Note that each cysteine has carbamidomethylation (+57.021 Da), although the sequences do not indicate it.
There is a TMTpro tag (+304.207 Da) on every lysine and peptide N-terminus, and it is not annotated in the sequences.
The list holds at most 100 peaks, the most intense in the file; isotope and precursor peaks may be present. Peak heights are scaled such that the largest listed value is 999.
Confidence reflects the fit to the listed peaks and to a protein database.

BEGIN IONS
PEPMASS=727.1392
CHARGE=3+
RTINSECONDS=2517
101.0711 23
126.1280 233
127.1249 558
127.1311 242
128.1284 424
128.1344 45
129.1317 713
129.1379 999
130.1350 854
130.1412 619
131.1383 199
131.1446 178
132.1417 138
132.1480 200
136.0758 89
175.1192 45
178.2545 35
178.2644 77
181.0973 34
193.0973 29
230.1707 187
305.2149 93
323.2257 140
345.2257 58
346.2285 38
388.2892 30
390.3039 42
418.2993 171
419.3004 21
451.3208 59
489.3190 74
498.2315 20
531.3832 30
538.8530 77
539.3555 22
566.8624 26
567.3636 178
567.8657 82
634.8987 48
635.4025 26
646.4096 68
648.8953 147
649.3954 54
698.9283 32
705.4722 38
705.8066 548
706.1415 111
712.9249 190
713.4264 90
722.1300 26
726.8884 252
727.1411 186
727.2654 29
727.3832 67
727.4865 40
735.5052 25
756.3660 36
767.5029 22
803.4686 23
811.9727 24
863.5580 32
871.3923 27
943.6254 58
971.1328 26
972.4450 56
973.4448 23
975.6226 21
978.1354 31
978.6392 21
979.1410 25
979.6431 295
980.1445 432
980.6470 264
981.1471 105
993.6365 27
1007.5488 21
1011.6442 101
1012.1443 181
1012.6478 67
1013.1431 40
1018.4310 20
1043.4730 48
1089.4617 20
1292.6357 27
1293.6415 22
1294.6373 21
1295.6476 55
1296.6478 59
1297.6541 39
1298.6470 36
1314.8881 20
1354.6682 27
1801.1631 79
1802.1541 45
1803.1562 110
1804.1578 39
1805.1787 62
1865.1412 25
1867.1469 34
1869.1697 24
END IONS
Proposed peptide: LIDKAM[Oxidation]KK
ID confidence: 0.90
Alternatives: none found
Elemental formula: C74[13C]28H179N15[15N]8O24S
Calculated monoisotopic mass: 2178.3916 Da
Bond coverage: 5 of 7
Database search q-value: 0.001
Protein's organism: Mus musculus
Order not fixed by the main ion series: K4-M6
Assignments:
126.1280  tag reporter
127.1249  tag reporter
127.1311  tag reporter
128.1284  tag reporter
128.1344  tag reporter
129.1317  tag reporter
129.1379  tag reporter
130.1350  tag reporter
130.1412  tag reporter
131.1383  tag reporter
131.1446  tag reporter
132.1417  tag reporter
132.1480  tag reporter
305.2149  intact tag
390.3039  a1
418.2993  b1
419.3004  b1 iso1
451.3208  y1
531.3832  b2
566.8624  b5-17^2+
646.4096  b3
648.8953  b6^2+
649.3954  b6^2+ iso1
705.8066  p-64^3+
706.1415  p-64^3+ iso1
727.1411  p^3+
735.5052  y5-64^2+
767.5029  y5^2+
1012.6478  y3-18

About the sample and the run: Sample origin: Mus musculus. The digest was prepared with trypsin. Acquisition: HCD on Orbitrap Fusion Lumos.